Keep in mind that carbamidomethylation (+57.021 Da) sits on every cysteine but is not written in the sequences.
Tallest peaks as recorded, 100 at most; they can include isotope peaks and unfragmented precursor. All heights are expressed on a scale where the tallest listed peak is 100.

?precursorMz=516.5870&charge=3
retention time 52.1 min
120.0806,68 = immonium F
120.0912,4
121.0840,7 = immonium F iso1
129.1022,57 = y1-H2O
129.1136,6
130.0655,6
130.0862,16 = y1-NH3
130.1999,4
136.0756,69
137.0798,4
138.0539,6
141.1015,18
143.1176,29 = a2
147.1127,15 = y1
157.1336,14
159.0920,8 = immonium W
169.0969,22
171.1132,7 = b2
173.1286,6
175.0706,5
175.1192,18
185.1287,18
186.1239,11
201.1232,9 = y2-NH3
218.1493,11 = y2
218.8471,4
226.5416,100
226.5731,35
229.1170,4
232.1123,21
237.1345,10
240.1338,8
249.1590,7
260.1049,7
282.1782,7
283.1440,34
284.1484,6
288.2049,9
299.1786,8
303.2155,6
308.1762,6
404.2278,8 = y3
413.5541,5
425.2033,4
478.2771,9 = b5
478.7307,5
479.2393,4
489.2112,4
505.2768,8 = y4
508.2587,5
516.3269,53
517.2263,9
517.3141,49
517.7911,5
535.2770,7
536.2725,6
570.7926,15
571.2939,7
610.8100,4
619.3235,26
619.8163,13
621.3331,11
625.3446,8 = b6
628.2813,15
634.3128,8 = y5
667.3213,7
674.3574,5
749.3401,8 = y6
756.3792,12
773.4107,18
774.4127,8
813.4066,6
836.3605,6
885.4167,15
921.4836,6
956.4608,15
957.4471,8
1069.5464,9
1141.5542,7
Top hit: GIVHAFSSDETWAK
ID confidence: 0.99
Close rivals: none
Mass error: -1.6 ppm; Intensity explained: 24%; Species: Fervidobacterium pennivorans; Order taken from the database: G1-I2, V3-A5

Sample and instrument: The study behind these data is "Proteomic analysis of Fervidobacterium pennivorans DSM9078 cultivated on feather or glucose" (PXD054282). Species: Fervidobacterium pennivorans DSM 9078. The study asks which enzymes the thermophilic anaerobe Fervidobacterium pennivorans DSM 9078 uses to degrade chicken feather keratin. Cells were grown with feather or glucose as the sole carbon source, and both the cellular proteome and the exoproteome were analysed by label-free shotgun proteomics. enzyme=trypsin. The experiment used Orbitrap Exploris 480 as its mass spectrometer.